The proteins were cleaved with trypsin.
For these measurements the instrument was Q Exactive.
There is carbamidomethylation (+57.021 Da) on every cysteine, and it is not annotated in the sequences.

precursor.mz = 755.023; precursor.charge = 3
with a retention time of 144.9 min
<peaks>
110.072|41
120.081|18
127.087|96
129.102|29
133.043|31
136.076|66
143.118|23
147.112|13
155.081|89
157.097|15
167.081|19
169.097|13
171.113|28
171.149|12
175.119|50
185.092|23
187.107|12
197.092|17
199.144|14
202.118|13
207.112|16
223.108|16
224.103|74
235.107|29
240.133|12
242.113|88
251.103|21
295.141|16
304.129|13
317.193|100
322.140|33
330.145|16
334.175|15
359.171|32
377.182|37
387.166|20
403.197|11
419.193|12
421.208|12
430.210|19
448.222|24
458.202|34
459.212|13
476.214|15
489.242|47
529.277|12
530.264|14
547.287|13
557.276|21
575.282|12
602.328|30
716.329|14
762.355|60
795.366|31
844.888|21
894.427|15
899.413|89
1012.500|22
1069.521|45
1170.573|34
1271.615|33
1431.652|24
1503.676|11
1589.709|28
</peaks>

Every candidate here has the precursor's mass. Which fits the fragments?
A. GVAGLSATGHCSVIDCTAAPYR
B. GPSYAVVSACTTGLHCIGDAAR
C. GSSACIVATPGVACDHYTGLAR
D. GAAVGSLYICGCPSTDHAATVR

The answer is B.

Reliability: almost certain, 99%
Explained peaks:
mz,ion
110.072,immonium H
127.087,a2
133.043,immonium C(cam)
136.076,immonium Y
143.118,int AV-CO
155.081,b2
157.097,int PS-CO
167.081,int PS-H2O
169.097,int VS-H2O
171.113,int AV
171.149,int VV-CO
175.119,y1
185.092,int PS
187.107,int VS
199.144,int VV
207.112,int YA-CO
223.108,int SY-CO
224.103,b3-H2O
235.107,int YA
242.113,b3
251.103,int SY
304.129,int SYA-H2O
317.193,y3
322.140,int SYA
334.175,int YAV
387.166,b4-H2O
419.193,int PSYA
421.208,int SYAV
448.222,a5
458.202,b5-H2O
476.214,b5
489.242,y5
547.287,a6
557.276,b6-H2O
575.282,b6
602.328,y6
716.329,y13²⁺
762.355,y7
795.366,y15²⁺
844.888,y16²⁺
894.427,y17²⁺
899.413,y8
1012.500,y9
1069.521,y10
1170.573,y11
1271.615,y12
1431.652,y13
1589.709,y15